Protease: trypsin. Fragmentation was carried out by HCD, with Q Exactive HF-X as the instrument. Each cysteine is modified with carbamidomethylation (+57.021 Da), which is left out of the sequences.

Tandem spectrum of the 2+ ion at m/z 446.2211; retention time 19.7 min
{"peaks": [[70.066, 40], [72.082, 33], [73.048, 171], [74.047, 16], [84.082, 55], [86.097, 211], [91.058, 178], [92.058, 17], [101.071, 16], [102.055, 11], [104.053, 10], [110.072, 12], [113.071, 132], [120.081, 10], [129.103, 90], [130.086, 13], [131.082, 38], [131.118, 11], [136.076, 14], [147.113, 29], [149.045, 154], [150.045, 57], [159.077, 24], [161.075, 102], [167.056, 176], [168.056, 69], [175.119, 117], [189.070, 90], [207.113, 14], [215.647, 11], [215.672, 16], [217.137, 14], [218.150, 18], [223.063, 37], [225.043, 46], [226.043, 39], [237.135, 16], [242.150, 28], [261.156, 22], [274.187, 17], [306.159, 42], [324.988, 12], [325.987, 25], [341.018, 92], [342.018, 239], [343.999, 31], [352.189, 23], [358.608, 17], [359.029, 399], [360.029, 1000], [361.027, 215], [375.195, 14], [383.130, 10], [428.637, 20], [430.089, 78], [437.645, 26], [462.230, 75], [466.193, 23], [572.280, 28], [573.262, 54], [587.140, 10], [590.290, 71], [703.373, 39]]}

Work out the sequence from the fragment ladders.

For the precursor at m/z 446.2211 in charge state 2+, the neutral mass is 890.428 Da.

We read the y series from the C-terminus, starting from water plus a proton (19.018):
y1 147.113: +128.095 = K
y2 261.156: +114.043 = N
y3 375.195: +114.039 = N
y4 462.230: +87.035 = S
y5 590.290: +128.060 = Q
y6 703.373: +113.083 = L/I
Intact peptide (MH+) less the final y ion: 188.06 = a gap that could be G + M, or S + T

Putting the steps together: {188.06}LQSNNK. This is not a full sequence. Any L could be I.

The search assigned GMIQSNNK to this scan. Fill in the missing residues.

Gap 188.06 -> GM (188.062)
The peptide's calculated mass is 890.428 Da.

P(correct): 0.99
Assigned peaks:
147.113: y1
261.156: y2
375.195: y3
462.230: y4
590.290: y5
703.373: y6
352.189: y6^2+
189.070: b2
129.103: y1-H2O
130.086: y1-NH3
572.280: y5-H2O
573.262: y5-NH3
161.075: a2
84.082: imm(K-NH3)
86.097: imm(L/I)
101.071: imm(Q)
104.053: imm(M)